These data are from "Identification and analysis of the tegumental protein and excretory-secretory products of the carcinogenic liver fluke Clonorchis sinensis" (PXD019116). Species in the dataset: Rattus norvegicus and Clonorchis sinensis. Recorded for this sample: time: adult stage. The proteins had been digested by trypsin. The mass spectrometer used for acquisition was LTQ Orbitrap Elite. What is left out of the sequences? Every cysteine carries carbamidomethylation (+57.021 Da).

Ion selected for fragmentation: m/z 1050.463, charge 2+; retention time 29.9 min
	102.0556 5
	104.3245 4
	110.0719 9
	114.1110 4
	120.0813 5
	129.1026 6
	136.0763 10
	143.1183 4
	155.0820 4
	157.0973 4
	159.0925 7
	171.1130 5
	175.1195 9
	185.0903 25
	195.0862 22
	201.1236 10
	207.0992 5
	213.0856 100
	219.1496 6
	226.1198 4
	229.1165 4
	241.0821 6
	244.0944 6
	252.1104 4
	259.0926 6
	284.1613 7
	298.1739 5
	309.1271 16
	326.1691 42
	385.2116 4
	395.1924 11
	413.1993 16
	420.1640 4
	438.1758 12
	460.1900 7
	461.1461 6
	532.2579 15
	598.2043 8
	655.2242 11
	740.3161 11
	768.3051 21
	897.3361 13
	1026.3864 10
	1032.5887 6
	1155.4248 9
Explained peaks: [(207.10, "y2"), (532.26, "y5"), (195.09, "b2"), (309.13, "b3"), (438.18, "b4"), (598.20, "b5"), (655.22, "b6"), (768.31, "b7"), (897.34, "b8"), (1026.39, "b9"), (1155.42, "b10"), (102.06, "y1-H2O"), (420.16, "b4-H2O"), (326.17, "int. LPD"), (413.20, "int. PDLS"), (110.07, "Imm-H")]
First choice: GHNECGIEEEATAGLPDLST
Conf.: 0.99
Not ruled out: none found
Modified residues: only the fixed ones; Elemental formula: C85H134N24O36S; Explained intensity: 43%; Bond coverage: 11 of 19; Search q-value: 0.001; Protein: Cathepsin B-like cysteine proteinase (CSKR_204016, A0A8T1MYE0); Protein's organism: Clonorchis sinensis; Precursor neutral mass: 2098.911 Da; Peptide ends: one end was not made by the enzyme